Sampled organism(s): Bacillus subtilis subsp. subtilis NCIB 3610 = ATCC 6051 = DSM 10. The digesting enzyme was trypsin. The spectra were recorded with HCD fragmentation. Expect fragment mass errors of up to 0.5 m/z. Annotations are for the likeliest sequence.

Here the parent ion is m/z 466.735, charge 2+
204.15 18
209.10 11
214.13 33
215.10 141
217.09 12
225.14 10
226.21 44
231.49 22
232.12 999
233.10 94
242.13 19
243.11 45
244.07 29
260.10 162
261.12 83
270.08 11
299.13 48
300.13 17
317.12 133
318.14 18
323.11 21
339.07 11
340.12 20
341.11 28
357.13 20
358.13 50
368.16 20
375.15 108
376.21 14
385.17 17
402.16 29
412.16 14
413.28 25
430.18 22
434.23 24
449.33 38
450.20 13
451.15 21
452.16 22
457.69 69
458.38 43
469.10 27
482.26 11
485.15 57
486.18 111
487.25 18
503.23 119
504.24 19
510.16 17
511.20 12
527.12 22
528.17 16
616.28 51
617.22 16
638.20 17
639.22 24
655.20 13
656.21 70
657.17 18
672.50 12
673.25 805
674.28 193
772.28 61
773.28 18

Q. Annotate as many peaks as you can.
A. y2 (261.12), y3 (375.15), y4 (503.23), y5 (616.28), y6 (673.25), b2 (260.10), b3 (317.12), b4 (430.18), y3-NH3 (358.13), y4-NH3 (486.18), y6-NH3 (656.21), b3-H2O (299.13), a2 (232.12), a4 (402.16), p-H2O^2+ (457.69), y3 isotope (376.21), y4-NH3 isotope (487.25), y4 isotope (504.24), y5 isotope (617.22), y6-NH3 isotope (657.17), y6 isotope (674.28)

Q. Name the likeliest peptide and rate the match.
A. C[Carbamidomethyl]VGIQNNK - 99%

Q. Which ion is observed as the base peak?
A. The signal at m/z 232.12 corresponds to a2, namely the first 2 residues (CV), charge 1+, minus CO.

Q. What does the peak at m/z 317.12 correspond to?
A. The annotation at m/z 317.12 is b3, which stands for the first 3 residues (CVG), charge 1+.

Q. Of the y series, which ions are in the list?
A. y2, y3, y4, y5 and y6.

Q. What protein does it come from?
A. ATP-dependent 6-phosphofructokinase (pfkA, O34529), residues 283 to 290.